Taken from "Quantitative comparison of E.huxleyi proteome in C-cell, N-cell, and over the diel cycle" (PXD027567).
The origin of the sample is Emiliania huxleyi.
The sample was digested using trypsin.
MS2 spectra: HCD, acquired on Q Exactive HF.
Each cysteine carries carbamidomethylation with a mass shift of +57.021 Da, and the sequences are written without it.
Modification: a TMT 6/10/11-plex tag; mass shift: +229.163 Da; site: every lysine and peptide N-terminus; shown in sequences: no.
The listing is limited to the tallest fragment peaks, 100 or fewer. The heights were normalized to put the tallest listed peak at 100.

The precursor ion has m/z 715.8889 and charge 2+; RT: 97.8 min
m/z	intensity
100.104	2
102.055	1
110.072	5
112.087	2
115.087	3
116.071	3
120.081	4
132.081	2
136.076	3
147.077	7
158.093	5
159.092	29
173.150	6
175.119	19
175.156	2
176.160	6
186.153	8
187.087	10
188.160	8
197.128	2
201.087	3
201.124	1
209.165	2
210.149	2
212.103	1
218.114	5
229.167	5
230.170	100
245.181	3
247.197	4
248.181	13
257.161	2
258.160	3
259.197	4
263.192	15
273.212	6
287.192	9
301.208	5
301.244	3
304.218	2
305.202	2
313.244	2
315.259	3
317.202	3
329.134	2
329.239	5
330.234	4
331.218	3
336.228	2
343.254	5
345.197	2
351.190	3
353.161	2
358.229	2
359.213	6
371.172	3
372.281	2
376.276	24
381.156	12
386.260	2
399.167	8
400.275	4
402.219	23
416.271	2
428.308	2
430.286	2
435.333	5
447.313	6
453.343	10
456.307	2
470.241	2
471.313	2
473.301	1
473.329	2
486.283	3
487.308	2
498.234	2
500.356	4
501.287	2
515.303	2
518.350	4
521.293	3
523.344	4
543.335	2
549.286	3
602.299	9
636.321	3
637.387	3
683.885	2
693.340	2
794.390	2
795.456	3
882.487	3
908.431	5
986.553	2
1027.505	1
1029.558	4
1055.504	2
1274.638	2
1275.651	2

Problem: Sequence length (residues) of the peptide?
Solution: Peptide length = 9 residues.

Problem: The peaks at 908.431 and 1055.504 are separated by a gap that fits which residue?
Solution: A residue mass of 147.068, that of phenylalanine (F), matches the observed gap of 147.073.

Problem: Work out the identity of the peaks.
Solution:
120.081 immonium F
230.170 intact tag
259.197 a1
287.192 b1
376.276 y1
402.219 b2
521.293 a3
523.344 y2
549.286 b3
636.321 b4
637.387 y3
693.340 b5
794.390 b6
795.456 y5
882.487 y6
908.431 b7
1027.505 a8
1029.558 y7
1055.504 b8

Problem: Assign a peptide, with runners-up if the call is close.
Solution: GDFSGTNFK
Confidence: 99%

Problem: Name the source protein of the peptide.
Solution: Pentapeptide repeat-containing protein (EMIHUDRAFT_418190, R1FF65), residues 37 to 45; the same sequence is also encoded elsewhere (other genes: 2).

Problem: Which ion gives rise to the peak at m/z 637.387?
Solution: At m/z 637.387: y3, corresponding to the last 3 residues (NFK), charge 1+.

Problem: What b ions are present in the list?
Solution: b1, b2, b3, b4, b5, b6, b7 and b8.

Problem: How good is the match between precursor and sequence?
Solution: The deviation from the calculated m/z of 715.8876 is +1.8 ppm.